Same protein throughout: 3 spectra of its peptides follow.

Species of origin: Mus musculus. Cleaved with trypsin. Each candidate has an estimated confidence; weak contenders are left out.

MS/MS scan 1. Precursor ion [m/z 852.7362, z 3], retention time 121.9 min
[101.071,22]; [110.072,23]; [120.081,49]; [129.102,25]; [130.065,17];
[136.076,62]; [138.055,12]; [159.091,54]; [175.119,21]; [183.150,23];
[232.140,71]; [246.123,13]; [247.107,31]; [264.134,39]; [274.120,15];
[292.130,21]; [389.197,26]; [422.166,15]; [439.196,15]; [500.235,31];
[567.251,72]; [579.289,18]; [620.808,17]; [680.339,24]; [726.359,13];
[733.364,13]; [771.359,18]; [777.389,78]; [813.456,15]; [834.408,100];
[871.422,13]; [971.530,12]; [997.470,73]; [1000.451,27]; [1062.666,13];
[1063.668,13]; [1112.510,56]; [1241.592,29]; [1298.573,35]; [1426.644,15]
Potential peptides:
1. QYFIQAHEIQWDYGPIGYDGR | 99%
Ion assignments: a1 101.07; immonium H 110.07; immonium F 120.08; immonium Y 136.08; immonium W 159.09; y1 175.12; y2 232.14; y4-NH3 2+ 247.11; a2 264.13; b2-H2O 274.12; b2 292.13; y7 2+ 389.20; b3-NH3 422.17; b3 439.20; b8-H2O 2+ 500.24; y5 567.25; b10-H2O 2+ 620.81; b5 680.34; b6-H2O 733.36; b12-H2O 2+ 771.36; y7 777.39; y8 834.41; y9 997.47; b8-NH3 1000.45; b10-NH3 1241.59; y11 1298.57; y12 1426.64

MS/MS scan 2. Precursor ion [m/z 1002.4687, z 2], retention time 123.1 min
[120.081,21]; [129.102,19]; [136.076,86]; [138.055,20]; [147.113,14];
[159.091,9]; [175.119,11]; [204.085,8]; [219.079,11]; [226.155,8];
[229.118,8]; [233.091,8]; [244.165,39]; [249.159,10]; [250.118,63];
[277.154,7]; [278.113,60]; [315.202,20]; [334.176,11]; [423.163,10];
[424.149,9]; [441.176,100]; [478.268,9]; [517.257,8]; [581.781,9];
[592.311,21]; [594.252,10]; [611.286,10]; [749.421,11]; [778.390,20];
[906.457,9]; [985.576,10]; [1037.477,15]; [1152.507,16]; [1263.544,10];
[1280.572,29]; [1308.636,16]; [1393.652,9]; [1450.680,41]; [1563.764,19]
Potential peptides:
1. NYYLGIQDMQWNYAPK | 99%
Ion assignments: y1-H2O 129.10; immonium Y 136.08; y1 147.11; immonium W 159.09; y2-H2O 226.16; y2 244.17; int. YL-CO 249.16; a2 250.12; int. YL 277.15; b2 278.11; y3 315.20; int. YLG 334.18; b3-H2O 423.16; b3-NH3 424.15; b3 441.18; y4 478.27; y5 592.31; b5-NH3 594.25; b5 611.29; y6 778.39; y7 906.46; y8 1037.48; y9 1152.51; y10-NH3 1263.54; y10 1280.57; y11 1393.65; y12 1450.68; y13 1563.76

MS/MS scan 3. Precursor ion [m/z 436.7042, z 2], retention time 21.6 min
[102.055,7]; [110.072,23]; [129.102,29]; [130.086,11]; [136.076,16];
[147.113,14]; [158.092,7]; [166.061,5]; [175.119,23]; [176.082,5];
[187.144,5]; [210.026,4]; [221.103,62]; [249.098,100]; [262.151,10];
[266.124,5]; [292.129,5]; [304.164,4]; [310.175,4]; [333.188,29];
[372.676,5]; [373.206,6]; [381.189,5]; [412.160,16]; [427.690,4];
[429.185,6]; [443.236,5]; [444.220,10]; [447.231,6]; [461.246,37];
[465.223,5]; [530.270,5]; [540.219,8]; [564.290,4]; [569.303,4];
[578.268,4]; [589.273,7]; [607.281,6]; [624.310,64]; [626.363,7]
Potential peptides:
1. (-17.03)-QHYQASR | 99%
Ion assignments: immonium H 110.07; immonium Y 136.08; y1-NH3 158.09; y1 175.12; a2 221.10; b2 249.10; y2 262.15; int. YQ 292.13; y3 333.19; y6-NH3 2+ 372.68; y6 2+ 381.19; b3 412.16; int. HYQ 429.19; y4-H2O 443.24; y4-NH3 444.22; y4 461.25; b4 540.22; y5-NH3 607.28; y5 624.31

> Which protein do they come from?
Hephaestin (Heph, Q9Z0Z4).

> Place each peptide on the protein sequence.
NYYLGIQDMQWNYAPK (27-42), QYFIQAHEIQWDYGPIGYDGR (381-401), QHYQASR (726-732).

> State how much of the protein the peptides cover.
The peptides include 44 of the 1157 residues of the protein (4%).